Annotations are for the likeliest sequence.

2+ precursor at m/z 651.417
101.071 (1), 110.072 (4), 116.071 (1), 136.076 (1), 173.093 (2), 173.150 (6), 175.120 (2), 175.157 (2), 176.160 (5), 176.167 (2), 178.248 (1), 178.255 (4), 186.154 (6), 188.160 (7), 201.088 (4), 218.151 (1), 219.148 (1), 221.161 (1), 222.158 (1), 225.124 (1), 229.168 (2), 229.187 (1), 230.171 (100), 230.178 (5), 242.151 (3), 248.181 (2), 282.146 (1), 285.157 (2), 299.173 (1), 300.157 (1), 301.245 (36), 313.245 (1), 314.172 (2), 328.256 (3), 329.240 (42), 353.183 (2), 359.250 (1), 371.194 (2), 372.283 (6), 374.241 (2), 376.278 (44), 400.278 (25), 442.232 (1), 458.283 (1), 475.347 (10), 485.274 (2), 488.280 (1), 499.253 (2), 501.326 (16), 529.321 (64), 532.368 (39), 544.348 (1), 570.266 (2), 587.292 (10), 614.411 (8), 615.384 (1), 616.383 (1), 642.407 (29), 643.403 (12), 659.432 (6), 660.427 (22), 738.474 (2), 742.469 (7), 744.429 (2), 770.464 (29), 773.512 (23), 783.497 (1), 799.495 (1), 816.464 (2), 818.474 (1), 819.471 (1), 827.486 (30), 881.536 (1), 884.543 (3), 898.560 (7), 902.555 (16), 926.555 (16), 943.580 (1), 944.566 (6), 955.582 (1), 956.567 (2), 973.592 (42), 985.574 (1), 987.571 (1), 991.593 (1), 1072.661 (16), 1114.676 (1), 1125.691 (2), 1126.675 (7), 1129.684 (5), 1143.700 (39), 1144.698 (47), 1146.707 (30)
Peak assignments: tag ion = 230.171, b3 = 529.321, y1 = 376.278, y7 = 973.592, b1 = 329.240, y3 = 532.368, a1 = 301.245, b6 = 827.486, b5 = 770.464, b4 = 642.407, b2 = 400.278, y5 = 773.512, y4 = 660.427, b7 = 926.555, a3 = 501.326, y6 = 902.555, y4-NH3 = 643.403, y2 = 475.347, a4 = 614.411, a5 = 742.469, a7 = 898.560, a2 = 372.283, internal AE = 201.088, internal LQ = 242.151, y6-H2O = 884.543, internal AE-CO = 173.093, internal AEL = 314.172, y7-NH3 = 956.567, internal ELQ-H2O = 353.183, internal QGV = 285.157, internal ELQ = 371.194, internal LQG = 299.173, y1-NH3 = 359.250, internal AELQ = 442.232, y7-H2O = 955.582, imm Q = 101.071, a6 = 799.495
Potential peptides: {"[+229.1629]-VAELQGVK[+229.1629]": 0.99}
PTMs: a TMT 6/10/11-plex tag on the N-terminus and a TMT 6/10/11-plex tag on K8 | Calculated mass: 1300.8120 Da | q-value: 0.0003 | Measured neutral mass: 1300.819 Da

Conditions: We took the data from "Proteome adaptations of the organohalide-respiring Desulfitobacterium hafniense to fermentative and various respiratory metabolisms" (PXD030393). The origin of the sample is Desulfitobacterium hafniense DCB-2. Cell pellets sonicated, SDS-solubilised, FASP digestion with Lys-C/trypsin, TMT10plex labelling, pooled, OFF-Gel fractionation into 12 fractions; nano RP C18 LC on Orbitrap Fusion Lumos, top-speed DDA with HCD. Sample details: strain: DCB-2; material: cells; extract: OFF-Gel peptide fraction; fraction: 05. The sample was digested using trypsin. The instrument was Orbitrap Fusion Lumos, and the fragmentation method was HCD.